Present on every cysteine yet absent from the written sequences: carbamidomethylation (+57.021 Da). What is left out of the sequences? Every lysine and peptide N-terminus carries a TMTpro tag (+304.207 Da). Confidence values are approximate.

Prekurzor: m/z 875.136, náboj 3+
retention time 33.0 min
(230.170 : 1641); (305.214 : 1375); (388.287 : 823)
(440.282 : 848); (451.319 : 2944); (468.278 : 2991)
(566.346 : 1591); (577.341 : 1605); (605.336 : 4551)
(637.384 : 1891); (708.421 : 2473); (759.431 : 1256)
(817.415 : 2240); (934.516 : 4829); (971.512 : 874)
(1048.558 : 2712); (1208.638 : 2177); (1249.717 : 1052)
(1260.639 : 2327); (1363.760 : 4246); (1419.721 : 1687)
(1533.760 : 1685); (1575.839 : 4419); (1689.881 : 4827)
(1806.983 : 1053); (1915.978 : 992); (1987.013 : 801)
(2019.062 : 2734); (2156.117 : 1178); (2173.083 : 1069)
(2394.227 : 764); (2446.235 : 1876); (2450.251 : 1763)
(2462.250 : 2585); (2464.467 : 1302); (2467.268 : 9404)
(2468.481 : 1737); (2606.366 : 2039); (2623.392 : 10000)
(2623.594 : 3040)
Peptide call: YHPDKNPDNPEAADK
Conf.: 0.99
PTMs: only the fixed ones
Calculated mass: 2622.3860 Da
Backbone bonds with an ion: 11 of 14
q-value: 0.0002
Source protein: DnaJ homolog subfamily C member 5 (Dnajc5, P60905)
Protein positions: 42-56
Taxon: Rattus norvegicus
Precursor neutral mass: 2622.386 Da
Order not shown by the fragments: P3-D4, P7-D8, P10-E11
Ion assignments: 451.32 y1+ | 566.35 y2+ | 637.38 y3+ | 708.42 y4+ | 934.52 y6+ | 1048.56 y7+ | 1260.64 y9+ | 1806.98 y11+ | 2019.06 y13+ | 2156.12 y14+ | 468.28 b1+ | 605.34 b2+ | 817.42 b4+ | 1249.72 b5+ | 1363.76 b6+ | 1575.84 b8+ | 1689.88 b9+ | 1915.98 b11+ | 1987.01 b12+ | 2173.08 b14+ | 440.28 a1+ | 577.34 a2+ | 2623.39 p+ | 759.43 internal PDKN | 971.51 internal PDKNPD | 305.21 intact tag

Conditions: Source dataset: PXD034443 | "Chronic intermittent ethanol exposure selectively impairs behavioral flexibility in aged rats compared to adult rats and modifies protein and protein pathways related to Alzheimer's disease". The sample comes from Rattus norvegicus. Sample conditions: material: hippocampus; time: young adult (8 weeks old at start); tmt mix: ethanol gavage and water gavage rats; fraction: 23. Digestion protease: trypsin. Run on Q Exactive HF.